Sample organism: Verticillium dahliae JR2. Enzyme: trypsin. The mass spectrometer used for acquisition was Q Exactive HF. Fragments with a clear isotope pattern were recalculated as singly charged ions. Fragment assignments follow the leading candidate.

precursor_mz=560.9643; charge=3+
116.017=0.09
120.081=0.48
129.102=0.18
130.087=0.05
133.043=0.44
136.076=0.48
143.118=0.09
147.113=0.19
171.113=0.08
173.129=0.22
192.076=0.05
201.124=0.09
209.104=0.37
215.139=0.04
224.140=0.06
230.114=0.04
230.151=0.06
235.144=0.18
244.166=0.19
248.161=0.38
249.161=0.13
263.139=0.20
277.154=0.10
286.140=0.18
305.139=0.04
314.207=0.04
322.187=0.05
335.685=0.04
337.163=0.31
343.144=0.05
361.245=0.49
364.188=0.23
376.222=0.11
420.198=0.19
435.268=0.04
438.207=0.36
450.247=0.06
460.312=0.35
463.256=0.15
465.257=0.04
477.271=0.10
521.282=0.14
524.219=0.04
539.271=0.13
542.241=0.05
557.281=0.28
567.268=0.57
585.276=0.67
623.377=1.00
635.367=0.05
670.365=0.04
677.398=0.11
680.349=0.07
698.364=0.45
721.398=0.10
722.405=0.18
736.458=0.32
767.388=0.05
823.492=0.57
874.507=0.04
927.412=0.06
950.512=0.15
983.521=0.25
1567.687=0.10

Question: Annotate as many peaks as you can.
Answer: 147.11: y1+ +K, 248.16: y2+ +T, 361.25: y3+ +L, 460.31: y4+ +V, 623.38: y5+ +Y, 736.46: y6+ +I, 823.49: y7+ +S, 983.52: y8+ +C[+57.0215], 209.10: b2+ +AH, 337.16: b3+ +Q, 438.21: b4+ +T, 585.28: b5+ +F, 698.36: b6+ +L, 129.10: y1-H2O+, 130.09: y1-NH3+, 230.15: y2-H2O+, 420.20: b4-H2O+, 567.27: b5-H2O+, 680.35: b6-H2O+, 927.41: b8-H2O+, 557.28: a5+, 670.37: a6+, 173.13: int(SI-CO), 201.12: int(SI), 215.14: int(LT), 230.11: int(QT), 235.14: int(YV-CO), 249.16: int(IY-CO), 263.14: int(YV), 277.15: int(IY), 314.21: int(VLT), 364.19: int(SIY), 376.22: int(IYV), 463.26: int(SIYV), 477.27: int(YVLT), 524.22: int(C[+57.0215]SIY), 120.08: immonium F, 133.04: immonium C(cam), 136.08: immonium Y

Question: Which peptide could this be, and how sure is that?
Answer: AHQTFLC[+57.0215]SIYVLTK - 0.99

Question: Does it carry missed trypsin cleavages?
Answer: Missed sites: 0.

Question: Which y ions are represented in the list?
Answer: y1, y2, y3, y4, y5, y6, y7 and y8.

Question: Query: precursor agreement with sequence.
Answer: The calculated m/z comes out at 560.9641, for an error of +0.3 ppm.